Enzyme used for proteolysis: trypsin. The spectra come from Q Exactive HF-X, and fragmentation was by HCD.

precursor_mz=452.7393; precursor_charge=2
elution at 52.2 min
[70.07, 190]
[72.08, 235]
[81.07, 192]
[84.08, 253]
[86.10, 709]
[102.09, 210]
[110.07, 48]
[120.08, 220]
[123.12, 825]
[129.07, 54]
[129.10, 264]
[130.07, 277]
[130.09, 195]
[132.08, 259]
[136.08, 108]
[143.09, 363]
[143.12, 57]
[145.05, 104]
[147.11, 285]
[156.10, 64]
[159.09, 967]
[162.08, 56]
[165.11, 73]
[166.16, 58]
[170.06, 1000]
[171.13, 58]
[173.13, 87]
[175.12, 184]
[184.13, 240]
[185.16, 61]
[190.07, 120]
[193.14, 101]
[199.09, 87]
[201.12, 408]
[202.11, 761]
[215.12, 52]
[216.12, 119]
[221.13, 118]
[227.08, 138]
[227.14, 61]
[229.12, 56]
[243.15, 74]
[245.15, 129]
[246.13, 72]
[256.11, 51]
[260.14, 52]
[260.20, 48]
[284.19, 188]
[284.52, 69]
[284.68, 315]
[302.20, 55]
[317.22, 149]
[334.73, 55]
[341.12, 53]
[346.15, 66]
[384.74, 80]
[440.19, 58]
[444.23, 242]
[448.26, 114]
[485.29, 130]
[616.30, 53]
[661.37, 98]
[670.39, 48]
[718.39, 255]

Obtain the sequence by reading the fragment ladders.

Neutral mass 903.464 Da (precursor m/z 452.7393, 2+).

With water plus a proton (19.018) as the starting point, the y ladder from the C-terminus reads:
y1 147.11: +128.09 = K
y2 260.20: +113.09 = L/I
y3 317.22: +57.02 = G
y4 448.26: +131.04 = M
y 661.37: +213.11 = possibly G + R, or N + V
y 718.39: +57.02 = G
From the end of the y ladder to the whole peptide (MH+): 186.08 = W

Combined: WG[gap 213.11]MGLK. These steps give only the mass of each gap. Mass does not tell L from I, so L stands for either.

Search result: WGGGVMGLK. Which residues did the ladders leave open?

- GGV: calculated 213.111, observed 213.11
The whole peptide comes to 903.464 Da, against 903.464 measured.

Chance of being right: 99%
Fragment annotation: 72.08 imm(V) | 84.08 imm(K-NH3) | 86.10 imm(L/I) | 129.10 y1-H2O | 130.09 y1-NH3 | 147.11 y1 | 159.09 imm(W) | 260.20 y2 | 317.22 y3 | 444.23 prec-NH3^2+ | 448.26 y4 | 661.37 y7 | 718.39 y8